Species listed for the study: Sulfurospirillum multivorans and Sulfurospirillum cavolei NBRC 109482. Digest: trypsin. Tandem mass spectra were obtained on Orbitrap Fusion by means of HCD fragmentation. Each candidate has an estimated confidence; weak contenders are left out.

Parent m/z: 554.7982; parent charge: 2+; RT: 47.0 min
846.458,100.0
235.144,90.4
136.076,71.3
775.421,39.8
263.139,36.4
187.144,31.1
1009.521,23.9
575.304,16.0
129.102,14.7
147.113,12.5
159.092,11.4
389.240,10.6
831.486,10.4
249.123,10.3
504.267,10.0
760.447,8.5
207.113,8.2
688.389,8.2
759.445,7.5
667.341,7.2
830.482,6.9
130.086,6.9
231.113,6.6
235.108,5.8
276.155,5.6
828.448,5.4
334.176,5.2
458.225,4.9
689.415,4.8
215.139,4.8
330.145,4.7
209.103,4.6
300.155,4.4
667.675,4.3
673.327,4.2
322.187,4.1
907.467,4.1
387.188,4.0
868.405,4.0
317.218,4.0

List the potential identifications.
* VYASLADLEK	99%

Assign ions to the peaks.
m/z 129.102: y1-H2O+
m/z 130.086: y1-NH3+
m/z 136.076: immonium Y
m/z 147.113: y1+
m/z 207.113: int(YA-CO)
m/z 235.108: int(YA)
m/z 235.144: a2+
m/z 263.139: b2+
m/z 276.155: y2+
m/z 300.155: int(LAD)
m/z 334.176: b3+
m/z 387.188: int(SLAD)
m/z 389.240: y3+
m/z 504.267: y4+
m/z 575.304: y5+
m/z 688.389: y6+
m/z 775.421: y7+
m/z 828.448: y8-H2O+
m/z 846.458: y8+
m/z 1009.521: y9+

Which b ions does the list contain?
b2 and b3.

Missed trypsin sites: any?
None present.